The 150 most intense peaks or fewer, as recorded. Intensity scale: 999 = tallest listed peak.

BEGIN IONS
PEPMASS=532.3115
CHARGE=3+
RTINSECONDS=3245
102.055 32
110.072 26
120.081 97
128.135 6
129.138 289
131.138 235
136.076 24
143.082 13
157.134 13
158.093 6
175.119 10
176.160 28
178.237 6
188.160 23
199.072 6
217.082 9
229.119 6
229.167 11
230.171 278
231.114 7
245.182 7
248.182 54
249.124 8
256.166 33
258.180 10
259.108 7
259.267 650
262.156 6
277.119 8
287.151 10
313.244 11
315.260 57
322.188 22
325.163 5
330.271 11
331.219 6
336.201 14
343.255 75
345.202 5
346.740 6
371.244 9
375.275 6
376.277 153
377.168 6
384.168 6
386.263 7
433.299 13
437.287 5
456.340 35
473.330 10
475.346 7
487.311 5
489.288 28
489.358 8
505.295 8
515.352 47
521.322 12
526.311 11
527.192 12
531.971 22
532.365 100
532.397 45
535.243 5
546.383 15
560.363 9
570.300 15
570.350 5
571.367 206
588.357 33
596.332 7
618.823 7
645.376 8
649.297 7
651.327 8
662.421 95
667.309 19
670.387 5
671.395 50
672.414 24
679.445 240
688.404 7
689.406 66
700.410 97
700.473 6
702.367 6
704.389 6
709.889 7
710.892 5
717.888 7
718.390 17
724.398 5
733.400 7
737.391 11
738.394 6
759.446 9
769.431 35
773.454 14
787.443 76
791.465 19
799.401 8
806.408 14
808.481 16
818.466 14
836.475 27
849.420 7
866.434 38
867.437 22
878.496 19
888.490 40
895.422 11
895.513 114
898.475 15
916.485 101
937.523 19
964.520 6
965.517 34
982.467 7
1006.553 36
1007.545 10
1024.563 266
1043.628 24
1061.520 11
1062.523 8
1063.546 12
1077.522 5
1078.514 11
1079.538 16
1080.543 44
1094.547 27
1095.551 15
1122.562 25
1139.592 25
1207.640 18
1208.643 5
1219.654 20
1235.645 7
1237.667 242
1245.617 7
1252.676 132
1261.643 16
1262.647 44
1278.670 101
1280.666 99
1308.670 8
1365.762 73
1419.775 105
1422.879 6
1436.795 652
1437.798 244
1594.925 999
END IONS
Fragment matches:
- y1, 376.28
- y3, 679.45
- y6, 1024.56
- y7, 1139.59
- y7^2+, 570.30
- y8, 1252.68
- b1, 343.26
- b2, 456.34
- b3, 571.37
- b4, 700.41
- b5, 787.44
- b6, 916.49
- b7, 1063.55
- b8, 1219.65
- y2-NH3, 515.35
- y2-NH3^2+, 258.18
- y3-NH3, 662.42
- y4-NH3, 791.47
- y5-NH3, 878.50
- y6-H2O, 1006.55
- y7-NH3, 1122.56
- y8-NH3, 1235.65
- b5-H2O, 769.43
- b6-H2O, 898.48
- a1, 315.26
- a4, 672.41
- a5, 759.45
- a6, 888.49
- prec-H2O^3+, 526.31
- prec, 1594.93
- imm. E, 102.06
- imm. F, 120.08
- whole tag, 230.17
- reporter ion, 128.14
- reporter ion, 129.14
- reporter ion, 131.14
Proposed peptides: {"(tmt)-ILDESEFRK(tmt)": "firm, 99%"}
Modifications: a TMT 6/10/11-plex tag on the N-terminus and a TMT 6/10/11-plex tag on K9; Elemental formula: C66[13C]8H121N15[15N]2O21; Theoretical neutral mass: 1593.9132 Da; Explained intensity: 50%; Bonds covered: 8 of 8; From protein: Inner spore coat protein H (cotH, Q45535); Species: Bacillus subtilis; Measured neutral mass: 1593.913 Da

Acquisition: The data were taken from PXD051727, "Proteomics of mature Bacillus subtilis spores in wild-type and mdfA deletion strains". The material is from Bacillus subtilis PY79. The sample: strain: PY79; material: mature spores; extract: high pH reversed-phase peptide fraction; fraction: 4. Enzymatic digestion was performed using trypsin. The mass spectrometer used for acquisition was Orbitrap Fusion.